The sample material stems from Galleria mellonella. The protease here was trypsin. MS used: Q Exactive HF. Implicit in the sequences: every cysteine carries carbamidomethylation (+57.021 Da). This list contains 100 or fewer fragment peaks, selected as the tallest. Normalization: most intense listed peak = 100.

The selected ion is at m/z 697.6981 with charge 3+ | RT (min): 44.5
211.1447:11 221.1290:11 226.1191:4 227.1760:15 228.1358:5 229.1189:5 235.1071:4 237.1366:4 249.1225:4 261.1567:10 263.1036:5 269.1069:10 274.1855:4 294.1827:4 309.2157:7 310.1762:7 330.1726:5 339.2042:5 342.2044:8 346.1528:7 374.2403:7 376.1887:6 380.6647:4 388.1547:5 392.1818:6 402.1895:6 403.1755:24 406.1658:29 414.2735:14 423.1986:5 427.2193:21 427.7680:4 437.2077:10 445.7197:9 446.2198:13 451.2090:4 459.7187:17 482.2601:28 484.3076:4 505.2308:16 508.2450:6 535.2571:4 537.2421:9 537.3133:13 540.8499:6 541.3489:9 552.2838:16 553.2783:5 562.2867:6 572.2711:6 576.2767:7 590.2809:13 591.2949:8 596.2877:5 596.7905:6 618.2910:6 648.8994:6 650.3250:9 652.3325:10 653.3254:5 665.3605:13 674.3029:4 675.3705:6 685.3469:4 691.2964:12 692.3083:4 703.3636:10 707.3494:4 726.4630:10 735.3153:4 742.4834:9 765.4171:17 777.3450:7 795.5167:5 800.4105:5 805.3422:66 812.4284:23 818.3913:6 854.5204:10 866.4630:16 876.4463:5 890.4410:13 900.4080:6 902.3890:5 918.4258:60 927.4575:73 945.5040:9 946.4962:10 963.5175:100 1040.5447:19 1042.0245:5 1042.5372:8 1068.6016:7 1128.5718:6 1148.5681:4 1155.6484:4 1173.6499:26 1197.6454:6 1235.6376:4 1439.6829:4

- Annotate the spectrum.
    211.1447 internal IP
  228.1358 internal NI
  229.1189 internal LD
  237.1366 internal HV
  261.1567 y2
  269.1069 b2
  346.1528 b6++
  374.2403 y3
  388.1547 b3-H2O
  392.1818 internal LDY
  403.1755 b7++
  406.1658 b3
  423.1986 internal HVAD
  427.2193 internal PTLD
  451.2090 b8-NH3++
  459.7187 b8++
  482.2601 y8++
  505.2308 b4
  508.2450 b9++
  576.2767 b5
  590.2809 internal PTLDY
  652.3325 y5
  691.2964 b6
  703.3636 internal PTLDYL
  765.4171 y6
  777.3450 a7
  805.3422 b7
  866.4630 y7
  900.4080 b8-H2O
  918.4258 b8
  945.5040 y8-H2O
  946.4962 y8-NH3
  963.5175 y8
  1128.5718 b10
  1155.6484 y10-H2O
  1173.6499 y10

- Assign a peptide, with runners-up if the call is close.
  MHHVADNIPIPTLDYLNK
Confidence: high, 99%

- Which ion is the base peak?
  m/z 963.5175 is assigned as y8, that is, the last 8 residues (PTLDYLNK), charge 1+.

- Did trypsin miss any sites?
  No site was missed.

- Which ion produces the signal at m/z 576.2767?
  The signal at m/z 576.2767 is annotated b5: the first 5 residues (MHHVA), charge 1+.